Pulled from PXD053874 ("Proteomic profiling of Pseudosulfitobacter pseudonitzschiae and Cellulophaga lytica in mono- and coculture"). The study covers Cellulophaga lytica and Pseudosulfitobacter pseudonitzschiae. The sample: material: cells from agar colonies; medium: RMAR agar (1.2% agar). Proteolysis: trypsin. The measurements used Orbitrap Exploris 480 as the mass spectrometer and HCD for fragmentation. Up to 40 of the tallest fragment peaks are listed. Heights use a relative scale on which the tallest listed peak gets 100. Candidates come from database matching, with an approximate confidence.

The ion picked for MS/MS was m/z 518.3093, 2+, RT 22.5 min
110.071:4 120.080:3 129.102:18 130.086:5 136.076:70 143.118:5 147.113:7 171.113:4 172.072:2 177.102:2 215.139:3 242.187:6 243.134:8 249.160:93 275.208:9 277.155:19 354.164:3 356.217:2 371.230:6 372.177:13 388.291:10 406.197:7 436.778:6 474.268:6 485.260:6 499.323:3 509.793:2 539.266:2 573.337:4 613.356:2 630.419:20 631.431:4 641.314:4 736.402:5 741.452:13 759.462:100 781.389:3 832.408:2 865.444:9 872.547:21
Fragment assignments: 147.113 [y(1) +K], 275.208 [y(2) +K], 388.291 [y(3) +L], 630.419 [y(5) +IE], 759.462 [y(6) +E], 872.547 [y(7) +I], 436.778 [y(7)++], 277.155 [b(2) +YI], 406.197 [b(3) +E], 129.102 [y(1)-H2O], 130.086 [y(1)-NH3], 499.323 [y(4)-H2O], 741.452 [y(6)-H2O], 371.230 [y(6)-H2O++], 249.160 [a(2)], 509.793 [prec-NH3++], 215.139 [internal IE-CO], 242.187 [internal LK], 243.134 [internal IE], 354.164 [internal EIE-H2O], 356.217 [internal IEI], 372.177 [internal EIE], 485.260 [internal IEIE], 136.076 [immonium Y]
Candidate sequences: {"YIEIELKK": "99%"}
Theoretical neutral mass: 1034.6012 Da; Explained intensity: 88%; Source protein: Biopolymer transport protein ExbD/TolR (Celly_2040, F0RDV1); Position in protein: 77-84; Organism: Cellulophaga lytica; Precursor neutral mass: 1034.604 Da; Stretches of unproven order: I4-E5